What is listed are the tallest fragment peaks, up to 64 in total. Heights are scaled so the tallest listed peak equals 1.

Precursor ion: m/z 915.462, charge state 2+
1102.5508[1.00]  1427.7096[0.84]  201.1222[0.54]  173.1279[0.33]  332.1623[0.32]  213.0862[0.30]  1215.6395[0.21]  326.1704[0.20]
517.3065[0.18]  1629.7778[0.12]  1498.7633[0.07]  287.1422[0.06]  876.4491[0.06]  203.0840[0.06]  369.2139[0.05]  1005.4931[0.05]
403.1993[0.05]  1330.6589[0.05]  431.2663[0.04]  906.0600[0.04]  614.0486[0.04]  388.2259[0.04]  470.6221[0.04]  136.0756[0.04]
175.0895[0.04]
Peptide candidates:
1) TVMAPDLPEMLDLAGTR, probability 99%
PTMs: none; Explained intensity: 92%; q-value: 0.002; Precursor neutral mass: 1828.909 Da; Specificity: one end was not made by the enzyme
Fragment assignments:
mz,ion
173.1279,a2
175.0895,int MA-CO
201.1222,b2
203.0840,int MA
213.0862,int PD
326.1704,int PDL
332.1623,b3
403.1993,b4
517.3065,y5
876.4491,y8
1005.4931,y9
1102.5508,y10
1215.6395,y11
1330.6589,y12
1427.7096,y13
1498.7633,y14
1629.7778,y15

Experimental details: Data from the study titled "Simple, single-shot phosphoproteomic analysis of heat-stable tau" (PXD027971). The study's record names Macaca mulatta and Rattus norvegicus. Experimental condition: material: dorsolateral prefrontal cortex; time: 19.5 years of age; age group: aged, low tau phosphorylation; extract: heat-stable fraction, total lysate (unenriched). Digestion was done with trypsin. The measurements were made on Q Exactive.